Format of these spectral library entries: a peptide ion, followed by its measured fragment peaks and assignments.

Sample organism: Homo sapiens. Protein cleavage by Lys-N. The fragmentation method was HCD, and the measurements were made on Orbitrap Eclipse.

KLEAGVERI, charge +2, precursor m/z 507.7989
120.080	8	?
129.102	87	?
130.049	6	?
136.075	11	?
141.066	3	?
141.102	2	?
147.076	10	?
147.112	2	?
155.118	2	?
156.076	2	?
159.076	19	?
166.086	5	?
173.092	2	?
183.113	2	?
187.071	6	?
195.112	2	?
197.164	14	?
213.123	3	b4-NH3++
214.191	2	a2
215.141	2	?
224.174	5	b2-H2O
225.158	3	b2-NH3
226.119	2	?
227.101	6	?
229.029	3	?
230.149	2	?
231.111	2	?
242.185	8	b2
244.129	15	?
249.124	2	?
257.160	2	?
258.145	2	?
261.972	10	?
266.125	3	?
271.176	2	y2-NH3
275.124	4	?
288.203	3	y2
339.165	2	?
340.126	2	?
343.233	2	a3
353.217	3	b3-H2O
354.205	2	b3-NH3
371.229	4	b3
398.535	2	?
404.210	3	?
404.545	2	?
412.228	5	?
413.540	3	?
413.877	2	?
417.245	2	y3
442.255	3	b8++
442.744	6	?
443.251	2	?
451.257	21	?
460.251	3	?
468.221	3	?
490.290	2	?
498.792	2	precursor-H2O++
499.288	15	b5
516.318	2	y4
523.194	2	?
523.522	2	?
528.870	3	?
529.202	3	?
531.287	6	?
542.874	2	?
545.767	8	?
546.192	2	?
549.288	4	?
551.870	5	?
552.209	4	?
552.545	2	?
573.333	18	y5
605.278	4	?
605.814	5	?
610.800	2	?
611.298	2	?
619.807	7	?
642.319	3	?
644.371	39	y6
654.380	2	?
660.328	12	?
679.310	2	?
727.409	2	b7
755.403	5	y7-H2O
756.395	3	y7-NH3
773.225	2	?
773.278	2	?
773.412	100	y7
783.409	4	?
792.800	3	?
827.312	2	?
827.811	3	?
836.311	2	?
886.496	62	y8
896.487	5	?
944.412	2	?
980.333	2	?
1039.363	2	?
1049.339	5	?
Estimated probability: 99%